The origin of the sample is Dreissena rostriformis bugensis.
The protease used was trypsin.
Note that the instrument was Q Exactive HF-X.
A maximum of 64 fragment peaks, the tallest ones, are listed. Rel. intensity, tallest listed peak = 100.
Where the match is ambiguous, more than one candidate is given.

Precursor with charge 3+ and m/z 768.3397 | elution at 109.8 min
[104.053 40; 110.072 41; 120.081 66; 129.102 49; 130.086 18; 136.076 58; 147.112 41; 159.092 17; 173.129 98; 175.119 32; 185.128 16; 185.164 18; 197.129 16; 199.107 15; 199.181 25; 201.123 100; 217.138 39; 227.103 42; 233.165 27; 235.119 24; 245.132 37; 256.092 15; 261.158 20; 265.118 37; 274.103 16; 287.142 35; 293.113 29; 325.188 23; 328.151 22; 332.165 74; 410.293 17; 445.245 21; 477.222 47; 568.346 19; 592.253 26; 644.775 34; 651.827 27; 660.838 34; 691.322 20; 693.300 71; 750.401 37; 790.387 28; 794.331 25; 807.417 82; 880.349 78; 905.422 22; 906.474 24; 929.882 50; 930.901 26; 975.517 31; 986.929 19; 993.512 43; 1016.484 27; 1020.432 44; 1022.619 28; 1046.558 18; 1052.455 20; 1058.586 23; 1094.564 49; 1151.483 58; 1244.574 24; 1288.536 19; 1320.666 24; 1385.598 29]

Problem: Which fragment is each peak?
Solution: 104.053 M immonium; 110.072 H immonium; 173.129 a(2); 175.119 y(1); 201.123 b(2); 217.138 int LM-CO; 235.119 int PH; 245.132 int LM; 332.165 b(3); 445.245 b(4); 477.222 y(4); 592.253 y(5); 644.775 y(11)²⁺; 691.322 y(6); 693.300 y(12)²⁺; 790.387 y(7); 794.331 y(14)²⁺; 880.349 y(16)²⁺; 905.422 y(8); 929.882 y(17)²⁺; 1020.432 y(9); 1151.483 y(10); 1288.536 y(11); 1385.598 y(12)

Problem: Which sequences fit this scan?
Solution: SLMLVGDDSPHMDDVVDMNGR
Confidence in the match: 99%

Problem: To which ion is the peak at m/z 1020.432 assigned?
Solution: The ion observed at m/z 1020.432 is y(9). It represents the last 9 residues (DDVVDMNGR), charge 1+.

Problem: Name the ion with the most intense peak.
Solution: Ion: b(2). m/z: 201.123. Corresponds to the first 2 residues (SL), charge 1+.

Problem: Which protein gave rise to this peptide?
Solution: Protein NDRG3 (DPMN_126267, A0A9D4GVE0, Dreissena polymorpha), residues 299 to 319.

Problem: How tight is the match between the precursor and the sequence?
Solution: -2.4 ppm, based on a calculated m/z of 768.3415.